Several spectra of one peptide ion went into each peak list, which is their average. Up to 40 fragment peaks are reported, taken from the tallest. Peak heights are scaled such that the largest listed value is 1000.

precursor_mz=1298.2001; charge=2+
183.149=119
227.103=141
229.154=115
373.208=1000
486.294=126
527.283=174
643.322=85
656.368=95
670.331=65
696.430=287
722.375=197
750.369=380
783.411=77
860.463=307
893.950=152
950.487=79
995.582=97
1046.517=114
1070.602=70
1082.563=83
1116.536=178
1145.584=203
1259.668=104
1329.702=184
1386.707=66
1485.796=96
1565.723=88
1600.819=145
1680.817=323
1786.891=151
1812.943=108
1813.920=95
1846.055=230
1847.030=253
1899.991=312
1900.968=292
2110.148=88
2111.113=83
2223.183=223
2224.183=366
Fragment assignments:
* 373.208 = y3
* 486.294 = y4
* 696.430 = y6
* 995.582 = y9
* 1846.055 = y18
* 750.369 = b7
* 1046.517 = b10
* 1145.584 = b11
* 1329.702 = b13
* 1386.707 = b14
* 1485.796 = b15
* 1600.819 = b16
* 1786.891 = b18
* 893.950 = b18^2
* 1899.991 = b19
* 950.487 = b19^2
* 2110.148 = b21
* 2223.183 = b22
* 722.375 = a7
* 227.103 = int. PE
* 1847.030 = y18+i
* 1900.968 = b19+i
* 2224.183 = b22+i
Call: AGWLQGHPQAVLAGVDGELPLIPEK (very likely)
Modified residues: none
Formula: C119H187N31O34
Bond coverage: 11 of 24
Stretches of unproven order: A1-H7, P8-A10, L12-A13, G17-E18, P20-L21, P23-K25

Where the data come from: Taxon: Escherichia coli. Note that fragmentation was by HCD.